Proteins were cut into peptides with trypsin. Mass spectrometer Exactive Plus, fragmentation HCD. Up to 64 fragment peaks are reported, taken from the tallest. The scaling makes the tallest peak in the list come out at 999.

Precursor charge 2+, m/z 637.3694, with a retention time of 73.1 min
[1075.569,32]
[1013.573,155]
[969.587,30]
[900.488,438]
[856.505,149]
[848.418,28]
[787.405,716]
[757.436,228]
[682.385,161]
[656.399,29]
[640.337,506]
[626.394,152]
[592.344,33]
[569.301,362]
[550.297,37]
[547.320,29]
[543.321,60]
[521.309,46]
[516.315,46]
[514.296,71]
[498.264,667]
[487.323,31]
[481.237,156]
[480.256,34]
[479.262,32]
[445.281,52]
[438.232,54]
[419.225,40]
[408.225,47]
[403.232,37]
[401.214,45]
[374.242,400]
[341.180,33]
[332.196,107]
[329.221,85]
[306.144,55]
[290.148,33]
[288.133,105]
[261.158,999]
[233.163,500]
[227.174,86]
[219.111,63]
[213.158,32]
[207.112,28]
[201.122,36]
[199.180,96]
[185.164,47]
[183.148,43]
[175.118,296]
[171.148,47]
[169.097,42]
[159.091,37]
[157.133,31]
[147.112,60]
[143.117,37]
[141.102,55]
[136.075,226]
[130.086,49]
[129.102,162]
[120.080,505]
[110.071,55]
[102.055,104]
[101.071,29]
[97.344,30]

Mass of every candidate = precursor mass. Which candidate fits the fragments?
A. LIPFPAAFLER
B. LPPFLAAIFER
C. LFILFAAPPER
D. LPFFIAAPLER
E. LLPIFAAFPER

C fits best. b and y ion matches: 2 for A, 1 for B, 11 for C, 2 for D and 3 for E.

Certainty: 99%
Ion assignments:
175.118 y1
401.214 y3
498.264 y4
569.301 y5
640.337 y6
787.405 y7
900.488 y8
1013.573 y9
261.158 b2
374.242 b3
487.323 b4
480.256 y4-H2O
481.237 y4-NH3
233.163 a2
141.102 int AP-CO
169.097 int AP
199.180 int IL-CO
219.111 int FA
227.174 int IL
290.148 int FAA
332.196 int LFA
403.232 int LFAA
445.281 int ILFA
521.309 int FILF
102.055 imm(E)
120.080 imm(F)
Probably mixed in: ASFLVMGPLLAR (2+, m/z 637.87): b3 306.144, b4 419.225, y6 626.394, y7 757.436, y8 856.505, y9 969.587